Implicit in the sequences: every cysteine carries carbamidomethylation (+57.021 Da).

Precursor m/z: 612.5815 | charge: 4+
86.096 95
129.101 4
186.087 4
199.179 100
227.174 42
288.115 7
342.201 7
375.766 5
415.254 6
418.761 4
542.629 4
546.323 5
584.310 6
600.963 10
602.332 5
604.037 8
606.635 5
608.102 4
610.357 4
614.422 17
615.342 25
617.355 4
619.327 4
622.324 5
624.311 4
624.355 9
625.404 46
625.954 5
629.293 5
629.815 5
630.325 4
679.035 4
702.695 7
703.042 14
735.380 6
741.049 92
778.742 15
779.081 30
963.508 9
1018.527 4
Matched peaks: 963.508 y8, 610.357 y10^2+, 679.035 y18^3+, 702.695 y19^3+, 741.049 y20^3+, 778.742 y21^3+, 584.310 y21^4+, 227.174 b2, 342.201 b3, 129.101 y1-H2O, 199.179 a2, 86.096 immonium L/I, 779.081 y21^3+ isotope
Suggested sequence: IIDATSSGPKEEKKPSLYENIK
Match probability: 90%
Mass error: +0.6 ppm; Cleavages seen: 6 of 21; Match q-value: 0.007; Observed mass: 2446.297 Da; Order not fixed by the main ion series: T5-E12, P15-K22

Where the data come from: The proteins underwent trypsin digestion. Fragmentation was carried out by CID.